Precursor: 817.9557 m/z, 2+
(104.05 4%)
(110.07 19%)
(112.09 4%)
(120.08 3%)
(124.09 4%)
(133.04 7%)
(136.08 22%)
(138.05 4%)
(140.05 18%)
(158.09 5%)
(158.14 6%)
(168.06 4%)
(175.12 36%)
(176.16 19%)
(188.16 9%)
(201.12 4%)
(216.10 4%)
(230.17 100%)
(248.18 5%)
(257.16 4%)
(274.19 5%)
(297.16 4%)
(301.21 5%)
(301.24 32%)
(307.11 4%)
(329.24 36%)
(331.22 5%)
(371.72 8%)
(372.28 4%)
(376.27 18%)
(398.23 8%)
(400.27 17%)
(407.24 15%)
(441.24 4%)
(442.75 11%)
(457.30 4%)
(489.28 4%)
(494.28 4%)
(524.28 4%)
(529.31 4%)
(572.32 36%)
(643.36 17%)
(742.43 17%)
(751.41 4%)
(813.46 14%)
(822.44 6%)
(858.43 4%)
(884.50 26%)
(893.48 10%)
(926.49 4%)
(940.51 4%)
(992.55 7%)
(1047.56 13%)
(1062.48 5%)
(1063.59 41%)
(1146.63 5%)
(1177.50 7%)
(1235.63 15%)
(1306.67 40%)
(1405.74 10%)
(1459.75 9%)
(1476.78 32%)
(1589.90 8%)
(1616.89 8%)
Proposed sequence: [TMT6plex]-VAGDAVAAYVNTVR (0.99)
Elemental formula: C69[13C]4H120N19[15N]O22
Theoretical neutral mass: 1633.8991 Da
Precursor mass error: -1.4 ppm
Matched intensity: 65%
Bonds covered: 12 of 13
Precursor neutral mass: 1633.897 Da
Order not fixed by the main ion series: N11-T12
Fragment matches: 230.17 cleaved tag, 1063.59 y10, 1306.67 y13, 329.24 b1, 175.12 y1, 572.32 b4, 301.24 a1, 884.50 b8, 136.08 Y immonium, 400.27 b2, 643.36 b5, 742.43 b6, 1235.63 y12, 813.46 b7, 1047.56 b9, 893.48 y8, 992.55 y9, 822.44 y7, 158.09 y1-NH3, 1146.63 b10, 274.19 y2, 372.28 a2, 751.41 y6, 112.09 R-NH3 immonium, 201.12 internal-TV, 216.10 internal-NT, 257.16 y2-NH3, 489.28 y4, 457.30 b3

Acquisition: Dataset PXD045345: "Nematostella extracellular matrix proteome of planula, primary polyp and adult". Origin (species): Nematostella vectensis. Recorded for this sample: material: decellularized mesoglea (extracellular matrix). Proteins were proteolysed with trypsin. Spectra were acquired on Q Exactive.